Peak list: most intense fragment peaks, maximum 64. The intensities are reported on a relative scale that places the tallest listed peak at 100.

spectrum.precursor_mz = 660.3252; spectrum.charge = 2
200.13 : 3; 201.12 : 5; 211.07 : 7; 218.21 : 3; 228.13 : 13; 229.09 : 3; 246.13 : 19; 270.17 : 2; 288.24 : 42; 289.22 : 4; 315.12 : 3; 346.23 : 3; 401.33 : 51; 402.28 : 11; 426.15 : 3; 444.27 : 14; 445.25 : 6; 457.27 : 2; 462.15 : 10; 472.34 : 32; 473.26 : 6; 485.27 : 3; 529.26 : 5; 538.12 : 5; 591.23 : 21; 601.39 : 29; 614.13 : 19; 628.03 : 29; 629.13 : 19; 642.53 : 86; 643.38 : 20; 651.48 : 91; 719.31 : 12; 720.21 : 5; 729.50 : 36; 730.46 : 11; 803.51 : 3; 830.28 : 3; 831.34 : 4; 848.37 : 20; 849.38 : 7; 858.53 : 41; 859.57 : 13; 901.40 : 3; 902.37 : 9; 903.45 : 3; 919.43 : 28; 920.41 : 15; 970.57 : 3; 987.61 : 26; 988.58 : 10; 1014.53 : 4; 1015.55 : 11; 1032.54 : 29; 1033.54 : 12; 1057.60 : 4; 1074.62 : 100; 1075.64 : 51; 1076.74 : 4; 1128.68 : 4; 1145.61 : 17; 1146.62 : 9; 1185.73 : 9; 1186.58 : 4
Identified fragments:
ion	m/z
y2 +LR	288.24
y3 +L	401.33
y4 +A	472.34
y5 +E	601.39
y6 +Q	729.50
y7 +E	858.53
y8 +E	987.61
y9 +S	1074.62
b2 +[Carbamidomethyl]-ST	246.13
b4 +SE	462.15
b5 +E	591.23
b6 +Q	719.31
b7 +E	848.37
b8 +A	919.43
b9 +L	1032.54
b10 +L	1145.61
y2-H2O	270.17
y8-NH3	970.57
y8-H2O^2	485.27
y9-NH3	1057.60
b2-H2O	228.13
b3-H2O	315.12
b4-H2O	444.27
b7-H2O	830.28
b7-NH3	831.34
b8-H2O	901.40
b8-NH3	902.37
b9-H2O	1014.53
b9-NH3	1015.55
b10-NH3	1128.68
a2	218.21
precursor-H2O^2	651.48
y3 M+1	402.28
y4 M+1	473.26
b6 M+1	720.21
y6 M+1	730.46
b7 M+1	849.38
y7 M+1	859.57
b8-NH3 M+1	903.45
b8 M+1	920.41
y8 M+1	988.58
b9 M+1	1033.54
y9 M+1	1075.64
b10 M+1	1146.62
Peptide call: [Carbamidomethyl]-STSEEQEALLR 0.65
Observed mass: 1318.636 Da

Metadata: Biological source: Saccharomyces cerevisiae. Experimental condition: material: Snf2-GFP affinity purification; extract: GFP nanobody pull-down, in-gel trypsin digest. Proteins were digested with trypsin. The measurements were made on Orbitrap Fusion. Expect fragment mass errors of up to 0.5 m/z.